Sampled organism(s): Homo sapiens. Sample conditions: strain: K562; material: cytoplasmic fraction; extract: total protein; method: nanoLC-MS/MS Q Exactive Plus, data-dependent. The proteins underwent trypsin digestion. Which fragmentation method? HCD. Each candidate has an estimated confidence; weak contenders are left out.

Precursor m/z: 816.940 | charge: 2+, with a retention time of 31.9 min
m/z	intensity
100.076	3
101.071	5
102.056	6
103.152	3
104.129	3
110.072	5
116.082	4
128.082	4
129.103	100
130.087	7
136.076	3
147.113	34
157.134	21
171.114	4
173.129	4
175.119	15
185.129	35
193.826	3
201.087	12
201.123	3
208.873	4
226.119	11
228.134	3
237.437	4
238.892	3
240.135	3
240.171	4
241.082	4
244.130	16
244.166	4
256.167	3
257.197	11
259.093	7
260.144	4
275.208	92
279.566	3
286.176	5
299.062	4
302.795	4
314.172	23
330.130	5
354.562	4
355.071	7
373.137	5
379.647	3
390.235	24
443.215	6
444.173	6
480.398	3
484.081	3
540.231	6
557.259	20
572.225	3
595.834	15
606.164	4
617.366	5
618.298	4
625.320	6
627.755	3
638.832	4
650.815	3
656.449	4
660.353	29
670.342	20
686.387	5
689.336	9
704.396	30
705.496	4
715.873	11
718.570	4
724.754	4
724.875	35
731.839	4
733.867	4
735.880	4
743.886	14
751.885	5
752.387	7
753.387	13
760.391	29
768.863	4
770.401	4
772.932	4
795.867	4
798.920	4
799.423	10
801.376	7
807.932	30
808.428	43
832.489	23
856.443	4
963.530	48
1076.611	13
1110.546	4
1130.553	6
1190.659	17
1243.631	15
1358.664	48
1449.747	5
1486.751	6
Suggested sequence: IAEENIMKSNIDKK
Match probability: 90%
Modifications: none
Formula: C69H121N19O24S
Theoretical neutral mass: 1631.8553 Da
Share of listed intensity explained: 79%
From protein: Protein FAM50A (FAM50A, Q14320)
Location: 35-48
Species: Homo sapiens
Precursor neutral mass: 1631.865 Da
Order not fixed by the main ion series: none
Fragment assignments:
102.056: E immonium
129.103: y1-H2O
130.087: y1-NH3
147.113: y1
157.134: a2
185.129: b2
201.087: int AE
228.134: int NI
241.082: int EE-H2O
244.130: int DK
257.197: y2-H2O
259.093: int EE
260.144: int MK
275.208: y2
286.176: a3
314.172: b3
330.130: int AEE
373.137: int EEN
390.235: y3
443.215: b4
444.173: int AEEN
540.231: b5-NH3
557.259: b5
595.834: y10++
617.366: y5
660.353: y11++
670.342: b6
686.387: y6-H2O
704.396: y6
715.873: y12-H2O++
724.875: y12++
743.886: b13++
751.885: y13-NH3++
752.387: y13-NH3++ isotope
760.391: y13++
801.376: b7
807.932: precursor-H2O++
808.428: precursor-NH3++
832.489: y7
963.530: y8
1076.611: y9
1130.553: b10
1190.659: y10
1243.631: b11
1358.664: b12
1486.751: b13